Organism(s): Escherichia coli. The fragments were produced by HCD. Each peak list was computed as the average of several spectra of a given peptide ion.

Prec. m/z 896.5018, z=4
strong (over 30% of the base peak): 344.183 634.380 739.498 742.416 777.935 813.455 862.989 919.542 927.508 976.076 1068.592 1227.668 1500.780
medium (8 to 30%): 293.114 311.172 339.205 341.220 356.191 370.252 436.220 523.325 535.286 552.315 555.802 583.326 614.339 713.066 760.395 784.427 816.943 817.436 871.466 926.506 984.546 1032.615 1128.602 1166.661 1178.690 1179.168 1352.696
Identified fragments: 739.498 (y6), 370.252 (y6^2+), 634.380 (y12^2+), 742.416 (y14^2+), 777.935 (y15^2+), 813.455 (y16^2+), 862.989 (y17^2+), 919.542 (y18^2+), 976.076 (y19^2+), 1032.615 (y20^2+), 784.427 (b7), 871.466 (b8), 984.546 (b9), 1128.602 (b11), 1227.668 (b12), 614.339 (b12^2+), 760.395 (b14^2+), 816.943 (b15^2+), 555.802 (b11-18^2+), 293.114 (internal-YE), 817.436 (b15^2+ isotope)
Likeliest peptide: RVQEVTASLSGVYELILVAATDGTLAADVRPLVR (90%)
Modifications: none
Elemental formula: C158H268N44O50
Calculated monoisotopic mass: 3581.9781 Da
Intensity explained: 55%
Backbone bonds with an ion: 14 of 33
Source protein: Metalloprotease TldD (tldD, P0AGG8)
Location: 151-184